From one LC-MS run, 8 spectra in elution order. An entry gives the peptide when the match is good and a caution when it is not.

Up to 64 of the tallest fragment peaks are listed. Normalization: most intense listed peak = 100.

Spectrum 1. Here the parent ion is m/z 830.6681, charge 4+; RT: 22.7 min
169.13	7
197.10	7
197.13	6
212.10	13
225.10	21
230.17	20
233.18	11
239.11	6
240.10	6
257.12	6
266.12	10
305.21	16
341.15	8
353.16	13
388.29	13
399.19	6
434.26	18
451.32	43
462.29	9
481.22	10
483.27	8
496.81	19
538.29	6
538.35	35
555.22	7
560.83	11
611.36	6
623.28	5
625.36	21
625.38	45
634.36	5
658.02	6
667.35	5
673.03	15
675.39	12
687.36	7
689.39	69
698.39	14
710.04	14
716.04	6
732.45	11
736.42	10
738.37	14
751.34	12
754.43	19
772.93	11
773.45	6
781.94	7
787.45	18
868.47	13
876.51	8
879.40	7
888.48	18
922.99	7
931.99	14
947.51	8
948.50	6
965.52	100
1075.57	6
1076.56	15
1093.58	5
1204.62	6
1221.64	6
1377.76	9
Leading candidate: [TMTpro]-GK[TMTpro]ES[Phospho]QEQPVSDSHQQPNESSK[TMTpro] isolated at M+1 (prob. 0.99)
Residues whose order the peaks leave open: G1-E3, S4-Q7, P8-H13
Peak annotations: y(1)+ at 451.32, y(2)+ at 538.35, y(3)+ at 625.38, y(4)+ at 754.43, y(5)+ at 868.47, y(6)+ at 965.52, y(6)++ at 483.27, y(7)+ at 1093.58, y(8)+ at 1221.64, b(3)++ at 462.29, b(7)++ at 738.37, y(4)-H2O+ at 736.42, y(6)-H2O+ at 947.51, y(6)-NH3+ at 948.50, y(7)-H2O+ at 1075.57, y(7)-NH3+ at 1076.56, y(7)-H2O++ at 538.29, y(8)-NH3+ at 1204.62, b(4)-H3PO4++ at 496.81, b(5)-H3PO4++ at 560.83, b(6)-H3PO4++ at 625.36, b(7)-H3PO4+ at 1377.76, b(7)-H3PO4++ at 689.39, b(9)-H3PO4++ at 787.45, b(11)-H3PO4++ at 888.48, b(12)-H3PO4++ at 931.99, int. PV-CO at 169.13, int. SH-CO at 197.10, int. PV at 197.13, int. PN at 212.10, int. SH at 225.10, int. QQ at 257.12, int. HQ at 266.12, int. PNE at 341.15, int. SHQ at 353.16, int. PVSD at 399.19, int. SHQQ at 481.22, int. PVSDSH at 623.28, cleaved tag at 305.21

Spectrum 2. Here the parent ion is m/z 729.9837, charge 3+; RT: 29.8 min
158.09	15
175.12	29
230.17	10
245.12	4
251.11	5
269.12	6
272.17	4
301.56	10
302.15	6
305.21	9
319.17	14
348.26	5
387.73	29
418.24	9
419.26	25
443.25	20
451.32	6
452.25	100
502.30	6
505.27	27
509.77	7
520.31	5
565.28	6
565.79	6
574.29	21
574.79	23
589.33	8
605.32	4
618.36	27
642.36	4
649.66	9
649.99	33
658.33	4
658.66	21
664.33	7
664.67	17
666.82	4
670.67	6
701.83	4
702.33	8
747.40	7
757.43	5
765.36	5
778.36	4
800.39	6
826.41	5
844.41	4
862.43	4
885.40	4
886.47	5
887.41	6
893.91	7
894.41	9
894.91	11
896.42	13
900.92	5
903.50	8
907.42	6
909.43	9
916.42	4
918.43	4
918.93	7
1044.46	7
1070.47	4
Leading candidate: [TMTpro]-NTS[Phospho]AS[Phospho]DEDERLSVGSR isolated at M+1 (prob. 0.95)
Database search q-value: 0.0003
Residues whose order the peaks leave open: S3-D6, G14-S15
Peak annotations: y(1)+ at 175.12, y(3)+ at 319.17, y(4)+ at 418.24, y(5)+ at 505.27, y(6)+ at 618.36, y(7)++ at 387.73, y(8)+ at 903.50, y(8)++ at 452.25, y(9)++ at 509.77, y(10)++ at 574.29, b(1)+ at 419.26, b(2)+ at 520.31, y(1)-NH3+ at 158.09, y(2)-NH3+ at 245.12, y(3)-NH3+ at 302.15, y(7)-NH3+ at 757.43, y(8)-NH3+ at 886.47, y(8)-H2O++ at 443.25, y(10)-H2O++ at 565.28, y(13)-H3PO4++ at 701.83, b(2)-H2O+ at 502.30, b(3)-H3PO4+ at 589.33, cleaved tag at 305.21, y(10)-H2O++ isotope at 565.79, y(10)++ isotope at 574.79, y(13)-H3PO4++ isotope at 702.33

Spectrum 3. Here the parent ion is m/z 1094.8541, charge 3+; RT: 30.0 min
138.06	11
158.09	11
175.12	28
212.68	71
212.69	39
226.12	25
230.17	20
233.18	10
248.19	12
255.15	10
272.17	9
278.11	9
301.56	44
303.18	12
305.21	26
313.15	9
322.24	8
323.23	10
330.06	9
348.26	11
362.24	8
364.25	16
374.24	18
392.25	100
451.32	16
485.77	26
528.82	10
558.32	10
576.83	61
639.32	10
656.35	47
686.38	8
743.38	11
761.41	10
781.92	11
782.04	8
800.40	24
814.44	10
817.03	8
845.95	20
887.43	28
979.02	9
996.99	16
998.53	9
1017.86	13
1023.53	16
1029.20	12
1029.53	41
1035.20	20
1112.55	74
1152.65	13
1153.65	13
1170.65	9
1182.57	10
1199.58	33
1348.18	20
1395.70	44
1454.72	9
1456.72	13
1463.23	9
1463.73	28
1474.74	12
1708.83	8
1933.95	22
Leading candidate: [TMTpro]-SPS[Phospho]QQRLS[Phospho]PQGQQPVSPQSGSPQQQR isolated at M+1 (prob. 0.60); alternatively [TMTpro]-S[Phospho]PSQQRLS[Phospho]PQGQQPVSPQSGSPQQQR isolated at M+1 (prob. 0.35)
Localization is not certain.
Peak annotations for the first candidate: y(1)+ at 175.12, y(2)+ at 303.18, y(5)+ at 656.35, y(6)+ at 743.38, y(7)+ at 800.40, y(8)+ at 887.43, y(10)+ at 1112.55, y(11)+ at 1199.58, y(13)+ at 1395.70, y(16)+ at 1708.83, y(18)+ at 1933.95, b(1)+ at 392.25, y(1)-NH3+ at 158.09, y(5)-NH3+ at 639.32, b(3)-H3PO4+ at 558.32, b(4)-H3PO4+ at 686.38, b(5)-H3PO4+ at 814.44, b(6)-H3PO4++ at 485.77, a(1)+ at 364.25, int. PQ at 226.12, int. SPQ at 313.15, cleaved tag at 305.21

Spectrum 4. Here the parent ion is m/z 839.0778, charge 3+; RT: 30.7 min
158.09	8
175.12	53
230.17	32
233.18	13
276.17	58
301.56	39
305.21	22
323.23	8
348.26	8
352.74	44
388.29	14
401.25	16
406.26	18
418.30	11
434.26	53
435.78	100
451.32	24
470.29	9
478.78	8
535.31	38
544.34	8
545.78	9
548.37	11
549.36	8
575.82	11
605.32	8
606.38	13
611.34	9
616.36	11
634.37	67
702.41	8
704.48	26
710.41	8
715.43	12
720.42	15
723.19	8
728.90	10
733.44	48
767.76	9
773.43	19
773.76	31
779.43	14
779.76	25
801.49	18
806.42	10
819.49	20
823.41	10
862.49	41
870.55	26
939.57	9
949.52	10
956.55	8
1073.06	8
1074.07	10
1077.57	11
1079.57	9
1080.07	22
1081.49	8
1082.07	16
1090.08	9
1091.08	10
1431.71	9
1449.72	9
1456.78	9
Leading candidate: [TMTpro]-ETVVESQSSQS[Phospho]PS[Phospho]PK[TMTpro]R isolated at M+1 (prob. 0.75); alternatively [TMTpro]-ETVVESQSS[Phospho]QSPS[Phospho]PK[TMTpro]R isolated at M+1 (prob. 0.10); alternatively [TMTpro]-ETVVESQS[Phospho]SQSPS[Phospho]PK[TMTpro]R isolated at M+1 (prob. 0.05)
Localization is not certain.
Peak annotations for the first candidate: y(1)+ at 175.12, y(3)+ at 704.48, y(3)++ at 352.74, b(1)+ at 434.26, b(2)+ at 535.31, b(3)+ at 634.37, b(4)+ at 733.44, b(5)+ at 862.49, b(6)+ at 949.52, b(7)+ at 1077.57, y(1)-NH3+ at 158.09, y(5)-H3PO4+ at 870.55, y(5)-H3PO4++ at 435.78, b(3)-H2O+ at 616.36, b(4)-H2O+ at 715.43, a(1)+ at 406.26, a(3)+ at 606.38, cleaved tag at 305.21

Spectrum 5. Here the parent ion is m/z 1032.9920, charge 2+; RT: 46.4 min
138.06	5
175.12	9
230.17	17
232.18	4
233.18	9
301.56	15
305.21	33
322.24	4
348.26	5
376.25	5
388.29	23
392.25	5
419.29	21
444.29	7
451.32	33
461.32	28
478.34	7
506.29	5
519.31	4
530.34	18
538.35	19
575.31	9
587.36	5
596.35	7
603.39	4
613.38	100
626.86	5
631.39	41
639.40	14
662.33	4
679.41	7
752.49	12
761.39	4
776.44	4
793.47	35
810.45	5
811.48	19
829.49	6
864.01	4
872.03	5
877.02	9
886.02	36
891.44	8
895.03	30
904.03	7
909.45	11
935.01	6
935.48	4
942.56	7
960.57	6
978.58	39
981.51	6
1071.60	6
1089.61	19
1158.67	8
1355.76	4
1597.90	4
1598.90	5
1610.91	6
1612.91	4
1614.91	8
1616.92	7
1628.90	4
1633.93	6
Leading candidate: [TMTpro]-RS[Phospho]T[Phospho]PT[Phospho]PELTSK[TMTpro] (prob. 0.85)
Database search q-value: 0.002
Residues whose order the peaks leave open: S2-T5, P6-E7
Peak annotations: y(1)+ at 451.32, y(2)+ at 538.35, y(3)+ at 639.40, y(4)+ at 752.49, y(6)+ at 978.58, b(1)+ at 461.32, y(6)-H2O+ at 960.57, y(8)-H3PO4+ at 1158.67, b(2)-H3PO4+ at 530.34, cleaved tag at 305.21

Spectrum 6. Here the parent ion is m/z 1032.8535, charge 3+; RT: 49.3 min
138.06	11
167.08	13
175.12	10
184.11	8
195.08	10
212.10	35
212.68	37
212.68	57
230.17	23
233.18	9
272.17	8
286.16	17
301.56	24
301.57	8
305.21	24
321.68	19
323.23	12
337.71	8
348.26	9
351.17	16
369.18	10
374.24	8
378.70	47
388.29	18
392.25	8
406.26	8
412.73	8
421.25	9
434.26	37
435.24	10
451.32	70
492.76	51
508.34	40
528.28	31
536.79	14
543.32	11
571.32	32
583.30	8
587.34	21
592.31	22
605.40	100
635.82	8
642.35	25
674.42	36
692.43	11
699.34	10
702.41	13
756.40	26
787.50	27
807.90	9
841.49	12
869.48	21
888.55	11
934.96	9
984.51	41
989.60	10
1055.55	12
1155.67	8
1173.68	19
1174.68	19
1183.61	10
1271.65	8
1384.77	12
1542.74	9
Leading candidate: [TMTpro]-EHANIDAQSGSQAPNPSTTIS[Phospho]PGK[TMTpro] isolated at M+1 (prob. 0.98)
Residues whose order the peaks leave open: G10-Q12, A13-N15, P16-S21
Peak annotations: y(1)+ at 451.32, y(2)+ at 508.34, y(3)+ at 605.40, y(9)+ at 1271.65, b(1)+ at 434.26, b(2)+ at 571.32, b(2)++ at 286.16, b(3)+ at 642.35, b(3)++ at 321.68, b(4)+ at 756.40, b(4)++ at 378.70, b(5)+ at 869.48, b(5)++ at 435.24, b(6)+ at 984.51, b(6)++ at 492.76, b(7)+ at 1055.55, b(7)++ at 528.28, b(8)+ at 1183.61, b(8)++ at 592.31, b(9)++ at 635.82, b(12)+ at 1542.74, y(4)-H3PO4+ at 674.42, y(4)-H3PO4++ at 337.71, y(5)-H3PO4+ at 787.50, y(6)-H3PO4+ at 888.55, y(7)-H3PO4+ at 989.60, y(9)-H3PO4+ at 1173.68, y(9)-H3PO4++ at 587.34, y(11)-H3PO4+ at 1384.77, b(8)-H2O++ at 583.30, a(1)+ at 406.26, a(2)+ at 543.32, a(5)+ at 841.49, int. PN-CO at 184.11, int. PN at 212.10, cleaved tag at 305.21, y(9)-H3PO4+ isotope at 1174.68

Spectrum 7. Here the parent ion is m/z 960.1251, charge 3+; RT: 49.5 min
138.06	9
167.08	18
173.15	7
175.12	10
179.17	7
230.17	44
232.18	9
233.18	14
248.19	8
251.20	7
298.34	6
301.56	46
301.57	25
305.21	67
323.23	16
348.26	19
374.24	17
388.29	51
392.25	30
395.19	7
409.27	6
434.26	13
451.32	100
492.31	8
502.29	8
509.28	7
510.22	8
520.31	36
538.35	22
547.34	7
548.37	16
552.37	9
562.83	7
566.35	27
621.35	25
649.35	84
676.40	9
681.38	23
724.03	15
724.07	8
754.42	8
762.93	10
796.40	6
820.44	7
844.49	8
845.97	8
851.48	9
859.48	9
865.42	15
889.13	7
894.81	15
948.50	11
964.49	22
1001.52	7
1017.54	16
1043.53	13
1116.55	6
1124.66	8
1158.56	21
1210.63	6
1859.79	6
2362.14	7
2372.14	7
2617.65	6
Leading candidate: [TMTpro]-SQEPIS[Phospho]N[Deamidated]DQK[TMTpro]VS[Phospho]DDDK[TMTpro] (prob. 0.90)
Residues whose order the peaks leave open: P4-I5, S6-S12
Peak annotations: y(1)+ at 451.32, y(2)+ at 566.35, y(3)+ at 681.38, y(4)+ at 796.40, b(1)+ at 392.25, b(2)+ at 520.31, b(3)+ at 649.35, b(5)+ at 859.48, y(5)-H3PO4+ at 865.42, y(6)-H3PO4+ at 964.49, y(8)-H3PO4++ at 762.93, y(9)-H3PO4++ at 820.44, b(2)-H2O+ at 502.29, b(7)-H3PO4+ at 1043.53, b(8)-H3PO4+ at 1158.56, a(2)+ at 492.31, a(3)+ at 621.35, int. DQK[TMTpro] at 676.40, cleaved tag at 305.21

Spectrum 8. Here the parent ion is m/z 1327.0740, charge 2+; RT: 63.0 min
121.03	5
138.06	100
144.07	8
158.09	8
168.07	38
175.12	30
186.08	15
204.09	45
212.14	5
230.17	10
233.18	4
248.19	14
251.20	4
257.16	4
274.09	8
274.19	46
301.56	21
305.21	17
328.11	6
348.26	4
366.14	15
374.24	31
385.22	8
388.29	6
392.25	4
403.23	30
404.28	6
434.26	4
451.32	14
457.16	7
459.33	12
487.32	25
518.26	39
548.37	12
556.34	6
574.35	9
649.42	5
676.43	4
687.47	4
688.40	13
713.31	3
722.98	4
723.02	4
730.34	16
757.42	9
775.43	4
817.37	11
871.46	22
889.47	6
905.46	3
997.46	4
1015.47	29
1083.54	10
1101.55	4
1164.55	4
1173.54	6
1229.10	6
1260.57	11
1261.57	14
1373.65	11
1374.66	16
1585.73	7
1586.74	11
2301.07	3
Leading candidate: [TMTpro]-SLS[Phospho]NSNPDIS[Phospho]GTPTSPDDEVR isolated at M+1 (prob. 0.25); alternatively [TMTpro]-S[Phospho]LSNSNPDIS[Phospho]GTPTSPDDEVR isolated at M+1 (prob. 0.20); alternatively [TMTpro]-SLS[Phospho]NS[Phospho]NPDISGTPTSPDDEVR isolated at M+1 (prob. 0.20); alternatively [TMTpro]-S[Phospho]LSNS[Phospho]NPDISGTPTSPDDEVR isolated at M+1 (prob. 0.15)
Localization is not certain.
Peak annotations for the first candidate: y(1)+ at 175.12, y(2)+ at 274.19, y(3)+ at 403.23, y(4)+ at 518.26, y(6)+ at 730.34, y(7)+ at 817.37, y(9)+ at 1015.47, y(11)+ at 1173.54, b(1)+ at 392.25, y(1)-NH3+ at 158.09, y(2)-NH3+ at 257.16, y(3)-H2O+ at 385.22, y(6)-NH3+ at 713.31, y(9)-H2O+ at 997.46, b(2)-H2O+ at 487.32, b(3)-H3PO4+ at 574.35, b(4)-H3PO4+ at 688.40, b(5)-H3PO4+ at 775.43, b(6)-H3PO4+ at 889.47, b(8)-H3PO4+ at 1101.55, int. PDD at 328.11, int. PDDE at 457.16, cleaved tag at 305.21

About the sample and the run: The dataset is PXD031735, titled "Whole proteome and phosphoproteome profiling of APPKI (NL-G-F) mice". Taxon: Mus musculus. Brain proteome and phosphoproteome of APP knock-in (NL-G-F) mice were profiled with TMT labelling and compared with wild type controls to understand molecular changes in amyloid pathology. Experimental condition: material: brain. The protease used was trypsin. The mass spectrometer used was Q Exactive HF, with HCD as the fragmentation method.